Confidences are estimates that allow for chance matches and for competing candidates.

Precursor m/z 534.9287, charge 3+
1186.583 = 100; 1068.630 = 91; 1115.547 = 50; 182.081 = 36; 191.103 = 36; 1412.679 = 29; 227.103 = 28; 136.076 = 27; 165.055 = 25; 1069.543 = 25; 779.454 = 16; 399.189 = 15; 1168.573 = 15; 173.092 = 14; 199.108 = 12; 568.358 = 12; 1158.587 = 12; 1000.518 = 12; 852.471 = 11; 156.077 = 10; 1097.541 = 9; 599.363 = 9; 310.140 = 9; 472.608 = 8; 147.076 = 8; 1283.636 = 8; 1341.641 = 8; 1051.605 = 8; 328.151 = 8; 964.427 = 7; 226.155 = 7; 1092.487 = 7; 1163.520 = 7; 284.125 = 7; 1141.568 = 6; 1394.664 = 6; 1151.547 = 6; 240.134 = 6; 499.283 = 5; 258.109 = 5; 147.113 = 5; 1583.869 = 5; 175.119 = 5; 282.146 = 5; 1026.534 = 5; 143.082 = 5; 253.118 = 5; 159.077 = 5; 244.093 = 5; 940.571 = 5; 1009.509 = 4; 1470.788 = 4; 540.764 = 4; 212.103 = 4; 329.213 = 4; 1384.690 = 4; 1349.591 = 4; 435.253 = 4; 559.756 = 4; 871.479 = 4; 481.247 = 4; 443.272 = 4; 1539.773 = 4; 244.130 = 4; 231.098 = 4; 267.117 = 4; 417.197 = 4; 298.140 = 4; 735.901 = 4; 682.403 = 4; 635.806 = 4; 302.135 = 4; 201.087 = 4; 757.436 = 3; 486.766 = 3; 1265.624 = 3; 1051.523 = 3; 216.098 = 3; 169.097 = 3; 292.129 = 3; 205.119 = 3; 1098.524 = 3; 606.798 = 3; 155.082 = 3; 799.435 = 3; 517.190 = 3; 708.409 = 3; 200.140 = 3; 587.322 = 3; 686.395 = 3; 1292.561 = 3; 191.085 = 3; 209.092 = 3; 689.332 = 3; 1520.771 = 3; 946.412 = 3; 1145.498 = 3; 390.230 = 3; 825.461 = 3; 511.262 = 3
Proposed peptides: {"KRKADTGNEDAPETA": "near certain"}
Elemental formula: C64H107N21O27
Monoisotopic mass: 1601.7645 Da
Precursor error: -0.2 ppm
Backbone bonds with an ion: 8 of 14
Observed mass: 1601.764 Da
Peak labels:
- 173.092: y2-18
- 191.103: y2
- 284.125: internal-DAP
- 298.140: internal-APE
- 302.135: y3-18
- 310.140: internal-PET-18
- 328.151: internal-PET
- 399.189: y4-18
- 417.197: y4
- 599.363: b5
- 682.403: b6-18
- 757.436: b7
- 871.479: b8
- 1000.518: b9
- 1097.541: b10-18
- 1098.524: b10-17
- 1115.547: b10
- 1158.587: a11
- 1168.573: b11-18
- 1186.583: b11
- 1265.624: b12-18
- 1283.636: b12
- 1384.690: a13
- 1394.664: b13-18
- 1412.679: b13

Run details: Origin (species): Caenorhabditis elegans. Sample details: strain: syp-4::ha(ie29); gfp::cosa-1(meIs8); genotype: HA-tagged SYP-4, GFP-tagged COSA-1; material: meiotic nuclei from germline; time: young adult (48 hours after L1); medium: peptone-enriched nematode growth medium with E. coli OP50; treatment: bait: anti-HA antibody (SYP-4::HA); extract: anti-HA immunoprecipitation, in-gel digestion. Enzyme: chymotrypsin.